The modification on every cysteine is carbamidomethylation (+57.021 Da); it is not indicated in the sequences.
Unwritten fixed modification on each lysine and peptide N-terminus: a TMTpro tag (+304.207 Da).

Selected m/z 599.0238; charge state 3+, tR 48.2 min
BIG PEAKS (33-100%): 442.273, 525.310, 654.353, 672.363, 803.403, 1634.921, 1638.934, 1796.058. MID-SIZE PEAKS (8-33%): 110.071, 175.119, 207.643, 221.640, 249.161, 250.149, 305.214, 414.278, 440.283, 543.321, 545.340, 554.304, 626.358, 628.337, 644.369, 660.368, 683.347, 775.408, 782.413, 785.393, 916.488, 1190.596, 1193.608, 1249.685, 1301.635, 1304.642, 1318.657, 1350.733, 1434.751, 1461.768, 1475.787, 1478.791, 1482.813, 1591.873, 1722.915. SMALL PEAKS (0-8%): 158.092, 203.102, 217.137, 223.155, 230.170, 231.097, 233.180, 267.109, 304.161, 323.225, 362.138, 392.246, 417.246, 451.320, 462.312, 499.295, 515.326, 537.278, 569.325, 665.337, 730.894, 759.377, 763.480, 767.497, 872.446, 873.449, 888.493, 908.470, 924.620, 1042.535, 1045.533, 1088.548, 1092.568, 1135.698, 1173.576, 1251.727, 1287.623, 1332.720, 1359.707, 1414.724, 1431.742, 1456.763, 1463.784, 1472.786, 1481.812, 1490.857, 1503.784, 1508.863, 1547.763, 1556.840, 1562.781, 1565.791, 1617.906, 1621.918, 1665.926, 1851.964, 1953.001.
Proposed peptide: SVKPDDLGSLR (probable)
Modifications: only the fixed ones
Molecular formula: C66[13C]14H137N17[15N]4O24
Monoisotopic mass: 1794.0496 Da
Matched intensity: 9%
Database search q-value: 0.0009
Source protein: Ras GTPase-activating protein 3 (Rasa3, Q9QYJ2)
Location: 274-284
Taxon: Rattus norvegicus
Peak annotations: 545.34 y5 | 175.12 y1 | 644.37 y9-NH3^2 | 660.37 y6 | 305.21 intact tag | 872.45 y8 | 1135.70 b5 | 158.09 y1-NH3 | 392.25 b1 | 462.31 b3^2

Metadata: Organism of origin: Rattus norvegicus. Protease used: trypsin. Source instrument: Q Exactive HF.